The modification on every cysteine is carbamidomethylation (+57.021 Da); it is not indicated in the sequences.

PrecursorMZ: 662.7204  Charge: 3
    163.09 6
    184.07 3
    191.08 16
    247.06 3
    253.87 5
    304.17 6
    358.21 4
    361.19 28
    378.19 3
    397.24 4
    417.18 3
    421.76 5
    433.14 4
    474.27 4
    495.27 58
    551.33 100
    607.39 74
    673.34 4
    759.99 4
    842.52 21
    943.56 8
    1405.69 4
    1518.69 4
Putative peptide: (carb)-FLGLIAGGTGITPMLQIIK [0.40]
Fragment matches:
    163.09 6 (a1)
    184.07 3 (?)
    191.08 16 (b1)
    247.06 3 (?)
    253.87 5 (?)
    304.17 6 (b2)
    358.21 4 (?)
    361.19 28 (b3)
    378.19 3 (?)
    397.24 4 (?)
    417.18 3 (?)
    421.76 5 (y7++)
    433.14 4 (?)
    474.27 4 (b4)
    495.27 58 (?)
    551.33 100 (?)
    607.39 74 (?)
    673.34 4 (?)
    759.99 4 (?)
    842.52 21 (y7)
    943.56 8 (y8)
    1405.69 4 (?)
    1518.69 4 (?)

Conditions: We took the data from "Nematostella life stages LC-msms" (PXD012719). Taxonomy: Nematostella vectensis. Cleavage enzyme: trypsin. Spectra were acquired on Q Exactive. Note that fragments of known charge are reported as if singly charged.